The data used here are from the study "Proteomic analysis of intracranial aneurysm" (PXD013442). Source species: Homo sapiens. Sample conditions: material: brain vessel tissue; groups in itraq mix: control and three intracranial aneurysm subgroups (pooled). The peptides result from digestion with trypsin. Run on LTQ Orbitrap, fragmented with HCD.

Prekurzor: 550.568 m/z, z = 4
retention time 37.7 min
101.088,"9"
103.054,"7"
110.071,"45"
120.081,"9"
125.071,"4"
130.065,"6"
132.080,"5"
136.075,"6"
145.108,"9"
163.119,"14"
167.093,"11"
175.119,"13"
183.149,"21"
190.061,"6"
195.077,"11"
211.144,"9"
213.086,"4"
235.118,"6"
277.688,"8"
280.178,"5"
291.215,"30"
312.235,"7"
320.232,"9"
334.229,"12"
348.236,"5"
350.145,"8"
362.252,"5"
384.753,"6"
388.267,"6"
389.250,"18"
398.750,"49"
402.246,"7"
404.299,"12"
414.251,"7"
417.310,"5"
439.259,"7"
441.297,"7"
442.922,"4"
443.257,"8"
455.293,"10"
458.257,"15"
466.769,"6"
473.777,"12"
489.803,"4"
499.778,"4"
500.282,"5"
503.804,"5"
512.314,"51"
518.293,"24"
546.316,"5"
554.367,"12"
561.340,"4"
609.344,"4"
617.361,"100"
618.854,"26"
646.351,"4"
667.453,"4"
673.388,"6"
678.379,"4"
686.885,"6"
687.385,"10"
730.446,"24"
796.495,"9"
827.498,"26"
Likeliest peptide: (+144.10)-K(+144.10)HLEINPDHPIVETLR
Reliability: 0.99
Monoisotopic mass: 2198.2415 Da | Backbone bonds with an ion: 12 of 15
Peak identities:
- y5, 617.361
- b6²⁺, 512.314
- b4²⁺, 398.750
- imm(H), 110.071
- y7, 827.498
- y6, 730.446
- y4, 518.293
- int(PI-CO), 183.149
- y3, 389.250
- b9³⁺, 458.257
- y1, 175.119
- y8-H2O²⁺, 473.777
- b3²⁺, 334.229
- b2, 554.367
- b9²⁺ isotope, 687.385
- b5²⁺, 455.293
- intact tag, 145.108
- int(PI), 211.144
- b4, 796.495
- int(PDH), 350.145
- b2²⁺, 277.688
- y7²⁺, 414.251
- int(HP), 235.118
- b9²⁺, 686.885
- y4-H2O, 500.282
- prec-NH3⁴⁺, 546.316
- b6-NH3²⁺, 503.804
- b1, 417.310
- b3, 667.453
- b8-H2O²⁺, 609.344
- b9-NH3²⁺, 678.379
- int(PD), 213.086